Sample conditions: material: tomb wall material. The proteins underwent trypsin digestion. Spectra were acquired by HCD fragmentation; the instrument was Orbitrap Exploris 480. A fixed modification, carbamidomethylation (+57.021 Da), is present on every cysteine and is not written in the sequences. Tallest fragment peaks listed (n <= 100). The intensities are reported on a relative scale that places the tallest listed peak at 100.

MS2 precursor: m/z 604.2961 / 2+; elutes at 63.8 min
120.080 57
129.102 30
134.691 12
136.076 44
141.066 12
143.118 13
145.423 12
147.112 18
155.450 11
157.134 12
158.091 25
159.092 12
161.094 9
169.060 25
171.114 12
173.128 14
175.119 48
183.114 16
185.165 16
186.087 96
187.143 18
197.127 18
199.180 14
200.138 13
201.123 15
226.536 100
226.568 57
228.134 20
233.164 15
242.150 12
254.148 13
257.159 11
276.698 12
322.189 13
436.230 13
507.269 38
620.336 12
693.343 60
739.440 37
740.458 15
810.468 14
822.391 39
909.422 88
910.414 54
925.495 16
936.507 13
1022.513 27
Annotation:
- 175.119: y1
- 322.189: y2
- 436.230: y3
- 507.269: y4
- 693.343: y5
- 822.391: y6
- 909.422: y7
- 1022.513: y8
- 186.087: b2
- 169.060: b2-NH3
- 158.091: a2
- 173.128: internal-LS-CO
- 183.114: internal-LS-H2O
- 200.138: internal-NL-CO
- 201.123: internal-LS
- 228.134: internal-NL
- 120.080: imm(F)
- 159.092: imm(W)
First choice: ANLSEWANFR - firm, 99%
Modified residues: none
Formula: C54H78N16O16
Error: -0.4 ppm
Cleavages seen: 8 of 9